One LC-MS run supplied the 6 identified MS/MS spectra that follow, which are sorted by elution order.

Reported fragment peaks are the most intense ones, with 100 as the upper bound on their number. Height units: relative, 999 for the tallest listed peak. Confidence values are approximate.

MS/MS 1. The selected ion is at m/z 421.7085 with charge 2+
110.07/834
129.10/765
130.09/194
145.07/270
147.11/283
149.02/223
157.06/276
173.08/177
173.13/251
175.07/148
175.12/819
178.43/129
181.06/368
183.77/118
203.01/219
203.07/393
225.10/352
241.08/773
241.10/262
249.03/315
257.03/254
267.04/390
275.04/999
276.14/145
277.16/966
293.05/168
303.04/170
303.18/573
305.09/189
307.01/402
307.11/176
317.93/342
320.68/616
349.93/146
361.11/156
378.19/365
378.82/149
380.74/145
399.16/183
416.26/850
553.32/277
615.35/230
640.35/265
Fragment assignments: 175.12: y1; 303.18: y2; 416.26: y3; 553.32: y4; 277.16: y4^2; 640.35: y5; 320.68: y5^2; 378.19: y6^2; 203.07: b2; 175.07: a2; 110.07: imm(H)
Possible identities:
#1 SDSHIQR, probability 99%

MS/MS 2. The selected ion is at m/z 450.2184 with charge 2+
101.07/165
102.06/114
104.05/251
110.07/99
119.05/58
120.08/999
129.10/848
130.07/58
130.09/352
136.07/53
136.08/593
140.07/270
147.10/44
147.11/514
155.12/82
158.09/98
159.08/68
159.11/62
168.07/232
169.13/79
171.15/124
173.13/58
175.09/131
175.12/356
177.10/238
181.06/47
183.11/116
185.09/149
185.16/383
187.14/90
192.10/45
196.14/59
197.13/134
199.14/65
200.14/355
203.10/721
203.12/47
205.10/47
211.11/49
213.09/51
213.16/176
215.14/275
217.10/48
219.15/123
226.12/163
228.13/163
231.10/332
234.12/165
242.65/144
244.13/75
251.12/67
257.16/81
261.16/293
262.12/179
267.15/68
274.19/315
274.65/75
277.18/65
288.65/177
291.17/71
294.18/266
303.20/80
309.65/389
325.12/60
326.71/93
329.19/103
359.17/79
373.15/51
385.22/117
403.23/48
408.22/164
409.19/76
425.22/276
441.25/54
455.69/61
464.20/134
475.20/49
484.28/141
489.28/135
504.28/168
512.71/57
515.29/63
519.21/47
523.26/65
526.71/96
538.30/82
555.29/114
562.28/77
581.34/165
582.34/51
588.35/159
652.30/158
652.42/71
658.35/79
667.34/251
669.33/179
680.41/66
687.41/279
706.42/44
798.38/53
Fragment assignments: 147.11: y1; 261.16: y2; 408.22: y3; 555.29: y4; 669.33: y5; 798.38: y6; 231.10: b2; 129.10: y1-18; 130.09: y1-17; 244.13: y2-17; 652.30: y5-17; 213.09: b2-18; 203.10: a2; 409.19: NFF internal; 102.06: imm(E); 120.08: imm(F)
Possible identities:
#1 TENFFNK, probability 99%
Likely also present: VLRDPVYTEVR [z=3] - 175.12: y1; 213.16: b2; 274.19: y2; 403.23: y3; 484.28: b4; 504.28: y4; 667.34: y5; 680.41: b6

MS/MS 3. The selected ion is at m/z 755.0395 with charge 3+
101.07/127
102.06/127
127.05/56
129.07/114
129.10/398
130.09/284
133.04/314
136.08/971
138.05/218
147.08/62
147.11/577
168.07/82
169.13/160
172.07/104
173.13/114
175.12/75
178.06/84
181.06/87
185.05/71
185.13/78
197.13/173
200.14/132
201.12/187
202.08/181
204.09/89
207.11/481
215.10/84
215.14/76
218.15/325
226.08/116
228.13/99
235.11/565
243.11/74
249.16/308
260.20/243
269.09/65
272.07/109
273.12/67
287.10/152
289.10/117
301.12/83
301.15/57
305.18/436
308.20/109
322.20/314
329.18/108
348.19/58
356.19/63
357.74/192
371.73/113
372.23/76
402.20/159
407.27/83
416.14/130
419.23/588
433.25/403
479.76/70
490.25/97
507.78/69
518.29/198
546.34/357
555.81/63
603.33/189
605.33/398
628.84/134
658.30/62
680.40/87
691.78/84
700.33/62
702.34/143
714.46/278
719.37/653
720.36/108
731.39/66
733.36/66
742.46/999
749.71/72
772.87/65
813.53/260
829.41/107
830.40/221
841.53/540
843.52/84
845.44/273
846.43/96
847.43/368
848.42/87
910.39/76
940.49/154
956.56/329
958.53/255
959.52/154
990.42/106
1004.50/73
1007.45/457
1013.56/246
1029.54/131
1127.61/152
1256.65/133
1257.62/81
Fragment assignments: 147.11: y1; 218.15: y2; 305.18: y3; 419.23: y4; 518.29: y5; 605.33: y6; 719.37: y7; 847.43: y8; 1007.45: y9; 433.25: b3; 546.34: b4; 322.20: b5^2; 742.46: b6; 371.73: b6^2; 841.53: b7; 956.56: b8; 1013.56: b9; 1127.61: b10; 1256.65: b11; 628.84: b11^2; 772.87: b13^2; 129.10: y1-18; 130.09: y1-17; 200.14: y2-18; 201.12: y2-17; 402.20: y4-17; 702.34: y7-17; 829.41: y8-18; 830.40: y8-17; 990.42: y9-17; 555.81: b10-17^2; 700.33: b12-17^2; 249.16: a2; 714.46: a6; 813.53: a7; 169.13: PV-28 internal; 172.07: GN internal; 197.13: PV internal; 202.08: NS internal; 215.10: VD internal; 243.11: QN internal; 273.12: NSA internal; 287.10: DGN internal; 289.10: C[+57.0215]Q internal; 301.12: GNE internal; 301.15: NSV internal; 416.14: DGNE internal; 101.07: imm(Q); 102.06: imm(E); 133.04: imm(C(cam)); 136.08: imm(Y)
Possible identities:
#1 YIRLPVVDGNEC[+57.0215]QNSVNSAK, probability 99%

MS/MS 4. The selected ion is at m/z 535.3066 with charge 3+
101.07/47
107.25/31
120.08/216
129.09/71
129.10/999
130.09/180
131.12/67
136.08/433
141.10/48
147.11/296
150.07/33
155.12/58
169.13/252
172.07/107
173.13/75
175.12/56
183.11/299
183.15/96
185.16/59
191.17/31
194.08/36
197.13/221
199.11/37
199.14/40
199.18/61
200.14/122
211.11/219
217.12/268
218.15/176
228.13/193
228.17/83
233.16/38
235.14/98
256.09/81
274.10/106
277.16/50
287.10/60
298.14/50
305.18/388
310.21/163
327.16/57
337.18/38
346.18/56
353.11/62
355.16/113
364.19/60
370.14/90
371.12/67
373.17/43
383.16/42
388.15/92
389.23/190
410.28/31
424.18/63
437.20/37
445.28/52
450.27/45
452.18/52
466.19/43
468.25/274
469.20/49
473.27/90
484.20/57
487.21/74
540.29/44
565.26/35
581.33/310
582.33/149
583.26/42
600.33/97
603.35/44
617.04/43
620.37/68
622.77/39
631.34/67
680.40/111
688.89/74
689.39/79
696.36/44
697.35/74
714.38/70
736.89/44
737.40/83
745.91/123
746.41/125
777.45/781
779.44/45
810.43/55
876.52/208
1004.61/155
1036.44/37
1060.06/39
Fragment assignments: 147.11: y1; 218.15: y2; 305.18: y3; 468.25: y4; 581.33: y5; 680.40: y6; 777.45: y7; 389.23: y7^2; 876.52: y8; 1004.61: y9; 688.89: y13^2; 745.91: y14^2; 228.13: b2; 129.10: y1-18; 130.09: y1-17; 737.40: y14-17^2; 211.11: b2-17; 383.16: b4-17; 484.20: b5-17; 810.43: b8-17; 200.14: a2; 169.13: VP-28 internal; 172.07: NG internal; 197.13: VP internal; 228.17: VK internal; 256.09: GDT-18 internal; 274.10: GDT internal; 277.16: LY internal; 287.10: NGD internal; 310.21: PVL internal; 346.18: LYS-18 internal; 364.19: LYS internal; 373.17: GDTV internal; 388.15: NGDT internal; 473.27: PVLY internal; 631.34: PVLYSA internal; 136.08: imm(Y); 689.39: y13^2 iso1; 746.41: y14^2 iso1
Possible identities:
#1 LNGDTVKVPVLYSAK, probability 99%

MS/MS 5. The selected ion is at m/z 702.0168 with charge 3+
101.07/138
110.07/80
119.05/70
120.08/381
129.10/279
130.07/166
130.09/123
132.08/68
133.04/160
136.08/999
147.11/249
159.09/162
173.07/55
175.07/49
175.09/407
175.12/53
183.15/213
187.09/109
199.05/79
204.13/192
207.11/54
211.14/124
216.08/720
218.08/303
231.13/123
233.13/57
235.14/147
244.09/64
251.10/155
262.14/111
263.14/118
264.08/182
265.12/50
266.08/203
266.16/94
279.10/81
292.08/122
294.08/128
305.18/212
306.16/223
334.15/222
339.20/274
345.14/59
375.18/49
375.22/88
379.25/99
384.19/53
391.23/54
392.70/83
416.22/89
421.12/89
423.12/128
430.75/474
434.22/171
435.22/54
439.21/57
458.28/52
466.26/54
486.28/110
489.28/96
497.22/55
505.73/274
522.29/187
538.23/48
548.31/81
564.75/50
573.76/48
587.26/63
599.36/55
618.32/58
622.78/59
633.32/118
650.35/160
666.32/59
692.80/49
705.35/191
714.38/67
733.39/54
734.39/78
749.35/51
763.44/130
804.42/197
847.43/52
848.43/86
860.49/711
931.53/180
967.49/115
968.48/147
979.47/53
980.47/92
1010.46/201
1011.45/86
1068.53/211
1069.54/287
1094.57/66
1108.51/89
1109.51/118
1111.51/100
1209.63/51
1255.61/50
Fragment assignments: 147.11: y1; 262.14: y2; 375.22: y3; 522.29: y4; 650.35: y5; 763.44: y6; 860.49: y7; 430.75: y7^2; 931.53: y8; 466.26: y8^2; 1209.63: y10; 266.16: b2; 379.25: b3; 666.32: b6; 384.19: b7^2; 1010.46: b9; 505.73: b9^2; 587.26: b10^2; 622.78: b11^2; 979.47: b17^2; 129.10: y1-18; 130.09: y1-17; 633.32: y5-17; 749.35: b7-18; 375.18: b7-18^2; 439.21: b8-18^2; 497.22: b9-17^2; 339.20: PLQ internal; 345.14: DTQ internal; 599.36: PLQFL internal; 714.38: PLQFLD internal; 101.07: imm(Q); 110.07: imm(H); 120.08: imm(F); 136.08: imm(Y)
Possible identities:
#1 KHLGDDTQDYAPLQFLDK, probability 99%
Likely also present: FWTYVSEINSR [z=2] - 175.12: y1; 334.15: b2; 489.28: y4; 618.32: y5; 705.35: y6; 804.42: y7; 967.49: y8; 1068.53: y9

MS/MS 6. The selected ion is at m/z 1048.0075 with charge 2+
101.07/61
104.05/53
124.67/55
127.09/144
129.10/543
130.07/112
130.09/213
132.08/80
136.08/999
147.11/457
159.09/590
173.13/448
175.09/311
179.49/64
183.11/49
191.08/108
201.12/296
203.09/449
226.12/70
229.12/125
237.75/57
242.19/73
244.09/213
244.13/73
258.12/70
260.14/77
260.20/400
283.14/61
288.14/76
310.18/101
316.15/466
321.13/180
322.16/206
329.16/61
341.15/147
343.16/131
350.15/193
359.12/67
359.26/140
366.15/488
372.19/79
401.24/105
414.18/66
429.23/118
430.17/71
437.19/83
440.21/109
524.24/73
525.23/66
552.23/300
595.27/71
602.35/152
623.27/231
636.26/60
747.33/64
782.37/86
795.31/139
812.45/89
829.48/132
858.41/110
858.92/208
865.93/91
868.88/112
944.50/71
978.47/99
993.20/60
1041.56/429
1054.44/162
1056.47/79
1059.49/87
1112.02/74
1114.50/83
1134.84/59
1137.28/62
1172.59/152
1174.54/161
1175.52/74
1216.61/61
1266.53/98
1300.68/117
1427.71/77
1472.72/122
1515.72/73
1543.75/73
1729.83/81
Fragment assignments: 147.11: y1; 260.20: y2; 359.26: y3; 602.35: y5; 829.48: y7; 944.50: y8; 1041.56: y9; 1172.59: y10; 1300.68: y11; 1472.72: y13; 1543.75: y14; 1729.83: y15; 203.09: b2; 366.15: b3; 552.23: b4; 623.27: b5; 795.31: b7; 1054.44: b9; 1266.53: b11; 747.33: b13^2; 868.88: b15^2; 129.10: y1-18; 130.09: y1-17; 242.19: y2-18; 812.45: y7-17; 175.09: a2; 595.27: a5; 201.12: EV-28 internal; 229.12: EV internal; 244.09: DQ internal; 244.13: DK internal; 258.12: WA internal; 322.16: YW-28 internal; 341.15: PDQ internal; 343.16: DQV internal; 350.15: YW internal; 430.17: WAGD internal; 440.21: PDQV internal; 101.07: imm(Q); 104.05: imm(M); 136.08: imm(Y); 159.09: imm(W)
Possible identities:
#1 AMYWAGDKMPDQVNEVLK, probability 99%

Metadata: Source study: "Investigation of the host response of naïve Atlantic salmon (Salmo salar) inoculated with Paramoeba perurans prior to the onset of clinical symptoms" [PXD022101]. Source species: Salmo salar. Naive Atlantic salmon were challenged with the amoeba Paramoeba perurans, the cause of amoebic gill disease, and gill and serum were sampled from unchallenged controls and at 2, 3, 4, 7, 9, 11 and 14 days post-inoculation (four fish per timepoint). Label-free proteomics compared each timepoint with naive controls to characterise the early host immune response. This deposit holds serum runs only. Sample details: material: blood serum. Peptides were produced with trypsin as the protease. The instrument was Q Exactive, and the fragmentation method was HCD.